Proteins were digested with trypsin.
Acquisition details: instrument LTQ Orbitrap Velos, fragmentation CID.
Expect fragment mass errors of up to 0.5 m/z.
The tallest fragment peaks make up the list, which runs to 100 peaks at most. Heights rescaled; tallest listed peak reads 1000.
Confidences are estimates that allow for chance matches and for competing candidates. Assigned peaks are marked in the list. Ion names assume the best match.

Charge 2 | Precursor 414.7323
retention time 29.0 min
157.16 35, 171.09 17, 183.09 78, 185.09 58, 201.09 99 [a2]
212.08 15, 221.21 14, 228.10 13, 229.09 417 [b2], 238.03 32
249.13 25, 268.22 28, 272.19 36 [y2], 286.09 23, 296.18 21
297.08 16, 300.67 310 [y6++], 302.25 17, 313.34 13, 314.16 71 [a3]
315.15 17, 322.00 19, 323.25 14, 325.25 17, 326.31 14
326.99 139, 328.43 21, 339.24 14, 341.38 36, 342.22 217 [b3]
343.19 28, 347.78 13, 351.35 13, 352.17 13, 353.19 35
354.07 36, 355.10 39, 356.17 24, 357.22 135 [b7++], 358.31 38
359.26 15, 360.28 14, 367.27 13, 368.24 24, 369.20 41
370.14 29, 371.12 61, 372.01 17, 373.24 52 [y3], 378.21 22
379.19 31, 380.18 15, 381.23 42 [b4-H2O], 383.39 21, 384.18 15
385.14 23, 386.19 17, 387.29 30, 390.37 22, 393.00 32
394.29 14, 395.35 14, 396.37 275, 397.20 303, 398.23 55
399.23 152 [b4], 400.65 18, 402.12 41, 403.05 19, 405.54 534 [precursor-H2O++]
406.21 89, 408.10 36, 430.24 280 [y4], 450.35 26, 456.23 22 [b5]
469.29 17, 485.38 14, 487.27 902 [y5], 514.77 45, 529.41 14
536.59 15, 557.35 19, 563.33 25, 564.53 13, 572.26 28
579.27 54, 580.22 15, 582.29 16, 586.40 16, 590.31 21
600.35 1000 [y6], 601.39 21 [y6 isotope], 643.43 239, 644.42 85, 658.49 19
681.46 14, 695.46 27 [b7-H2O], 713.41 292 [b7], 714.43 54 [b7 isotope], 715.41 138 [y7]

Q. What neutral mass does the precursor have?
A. 827.450 Da, found by subtracting 1.00728 from the m/z and multiplying the difference by 2.

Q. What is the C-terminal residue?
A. Proline (P).

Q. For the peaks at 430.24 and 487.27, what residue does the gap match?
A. Gap of 57.03 observed, consistent with residue mass 57.02 for glycine (G).

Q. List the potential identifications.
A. IDIGGTRP
Confidence: 0.99
Other contenders: -

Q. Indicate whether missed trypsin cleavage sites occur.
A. No site was missed.

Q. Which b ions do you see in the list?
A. b2, b3, b4, b5 and b7.

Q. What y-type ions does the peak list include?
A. y2, y3, y4, y5, y6 and y7.

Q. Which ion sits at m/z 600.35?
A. The identity of the m/z 600.35 peak is y6: the last 6 residues (IGGTRP), charge 1+.